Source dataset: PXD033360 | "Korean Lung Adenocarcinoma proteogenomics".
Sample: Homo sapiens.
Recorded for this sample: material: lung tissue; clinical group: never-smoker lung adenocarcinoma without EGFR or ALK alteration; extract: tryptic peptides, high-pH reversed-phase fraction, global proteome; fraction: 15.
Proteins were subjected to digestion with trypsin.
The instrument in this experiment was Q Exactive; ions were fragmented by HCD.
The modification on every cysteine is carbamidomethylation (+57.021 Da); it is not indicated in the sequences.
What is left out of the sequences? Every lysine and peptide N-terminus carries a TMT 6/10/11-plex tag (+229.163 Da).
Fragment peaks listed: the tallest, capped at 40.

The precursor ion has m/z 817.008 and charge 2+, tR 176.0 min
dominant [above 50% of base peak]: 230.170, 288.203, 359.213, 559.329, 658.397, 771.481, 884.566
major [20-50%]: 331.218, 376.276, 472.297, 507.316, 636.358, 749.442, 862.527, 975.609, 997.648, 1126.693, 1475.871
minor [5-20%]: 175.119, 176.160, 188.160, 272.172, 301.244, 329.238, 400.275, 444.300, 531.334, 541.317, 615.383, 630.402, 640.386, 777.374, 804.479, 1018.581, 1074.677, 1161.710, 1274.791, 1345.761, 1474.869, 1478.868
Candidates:
1. ELSVLLLEMK | 90%
Modified residues: only the fixed ones; Share of listed intensity explained: 77%; Protein match: Golgin subfamily B member 1 (GOLGB1, Q14789); Species: Homo sapiens; Order taken from the database: none
Peaks accounted for:
  376.276 y1
  507.316 y2
  636.358 y3
  749.442 y4
  862.527 y5
  975.609 y6
  1074.677 y7
  1161.710 y8
  1274.791 y9
  359.213 b1
  472.297 b2
  559.329 b3
  658.397 b4
  771.481 b5
  884.566 b6
  997.648 b7
  1126.693 b8
  541.317 b3-H2O
  640.386 b4-H2O
  331.218 a1
  444.300 a2
  531.334 a3
  630.402 a4
  230.170 cleaved tag